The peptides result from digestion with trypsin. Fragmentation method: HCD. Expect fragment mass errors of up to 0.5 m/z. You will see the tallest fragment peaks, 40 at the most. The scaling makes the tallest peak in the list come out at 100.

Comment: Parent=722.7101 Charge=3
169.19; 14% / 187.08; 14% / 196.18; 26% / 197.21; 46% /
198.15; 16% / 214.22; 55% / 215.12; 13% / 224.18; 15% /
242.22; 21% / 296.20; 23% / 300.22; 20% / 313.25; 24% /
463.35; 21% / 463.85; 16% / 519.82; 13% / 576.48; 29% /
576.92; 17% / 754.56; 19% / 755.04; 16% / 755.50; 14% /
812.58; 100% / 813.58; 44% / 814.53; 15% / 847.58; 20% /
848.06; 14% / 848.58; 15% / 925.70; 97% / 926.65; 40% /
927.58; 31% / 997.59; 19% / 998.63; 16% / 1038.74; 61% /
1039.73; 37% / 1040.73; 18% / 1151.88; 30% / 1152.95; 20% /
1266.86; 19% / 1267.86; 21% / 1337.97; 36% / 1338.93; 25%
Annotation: 214.22 = a2; 224.18 = b2-H2O; 242.22 = b2; 296.20 = b3-NH3; 313.25 = b3; 463.35 = y7(2+); 576.48 = y9(2+); 754.56 = y13(2+); 812.58 = y6; 813.58 = y6 iso1; 847.58 = y15(2+); 925.70 = y7; 926.65 = y7 iso1; 997.59 = b10-H2O; 1038.74 = y8; 1039.73 = y8 iso1; 1151.88 = y9; 1152.95 = y9 iso1; 1266.86 = y10; 1337.97 = y11; 1338.93 = y11 iso1
Best hit: QLAC[Carbamidomethyl]GEGLADLIIGH[Carbamidomethyl]LC[Carbamidomethyl]IR (uncertain)
Neutral mass: 2165.108 Da